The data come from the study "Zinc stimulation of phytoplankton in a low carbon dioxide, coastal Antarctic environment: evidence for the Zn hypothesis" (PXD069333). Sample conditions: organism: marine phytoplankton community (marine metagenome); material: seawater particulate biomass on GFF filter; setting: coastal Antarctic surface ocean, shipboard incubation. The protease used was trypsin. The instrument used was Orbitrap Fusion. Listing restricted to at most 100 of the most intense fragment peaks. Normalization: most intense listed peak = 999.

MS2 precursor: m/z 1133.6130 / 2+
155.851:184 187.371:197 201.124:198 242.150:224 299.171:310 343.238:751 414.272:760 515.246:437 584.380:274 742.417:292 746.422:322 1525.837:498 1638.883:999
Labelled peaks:
| m/z | ion |
|---|---|
| 242.150 | int. IQ |
| 299.171 | int. IQG |
| 343.238 | y3 |
| 414.272 | y4 |
| 515.246 | b5 |
| 584.380 | y6 |
| 1525.837 | y14 |
| 1638.883 | y15 |
Candidate: TDIQGIIDQLEEDLVGLAPVK
Reliability: 90%
Alternatives: none in contention
Molecular formula: C100H168N24O35
Calculated monoisotopic mass: 2265.2104 Da
Mass error: +0.5 ppm
Explained intensity: 78%
Bond coverage: 6 of 20
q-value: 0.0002